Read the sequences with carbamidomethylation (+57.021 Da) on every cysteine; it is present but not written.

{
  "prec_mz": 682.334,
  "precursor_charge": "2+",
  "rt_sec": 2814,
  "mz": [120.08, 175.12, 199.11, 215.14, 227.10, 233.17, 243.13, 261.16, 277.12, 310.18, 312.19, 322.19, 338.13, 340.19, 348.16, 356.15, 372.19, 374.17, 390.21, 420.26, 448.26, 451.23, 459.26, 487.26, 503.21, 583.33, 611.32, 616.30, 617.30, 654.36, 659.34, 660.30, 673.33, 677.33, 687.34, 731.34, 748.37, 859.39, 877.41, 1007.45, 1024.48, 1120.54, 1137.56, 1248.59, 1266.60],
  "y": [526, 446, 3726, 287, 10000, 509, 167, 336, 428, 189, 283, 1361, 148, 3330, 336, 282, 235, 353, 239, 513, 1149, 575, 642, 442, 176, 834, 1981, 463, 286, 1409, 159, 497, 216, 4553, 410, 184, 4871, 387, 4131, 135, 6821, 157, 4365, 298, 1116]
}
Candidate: PEIFEAPEEFR (confidence 0.99)
Modifications: none
Molecular formula: C63H90N14O20
Monoisotopic mass: 1362.6456 Da
Bond coverage: 9 of 10
Organism: Homo sapiens
Neutral mass: 1362.653 Da
Marked peaks:
* 175.12 = y1+
* 322.19 = y2+
* 451.23 = y3+
* 677.33 = y5+
* 748.37 = y6+
* 877.41 = y7+
* 1024.48 = y8+
* 1137.56 = y9+
* 1266.60 = y10+
* 227.10 = b2+
* 340.19 = b3+
* 487.26 = b4+
* 616.30 = b5+
* 687.34 = b6+
* 660.30 = y5-NH3+
* 731.34 = y6-NH3+
* 859.39 = y7-H2O+
* 1007.45 = y8-NH3+
* 1120.54 = y9-NH3+
* 1248.59 = y10-H2O+
* 199.11 = a2+
* 312.19 = a3+
* 459.26 = a4+
* 215.14 = int. EI-CO
* 233.17 = int. IF-CO
* 243.13 = int. EI
* 261.16 = int. IF
* 277.12 = int. FE
* 338.13 = int. PEE-H2O
* 348.16 = int. FEA
* 356.15 = int. PEE
* 372.19 = int. EIF-H2O
* 390.21 = int. EIF
* 503.21 = int. PEEF
* 120.08 = imm(F)

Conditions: Sample organism: Homo sapiens. Which fragmentation method? HCD.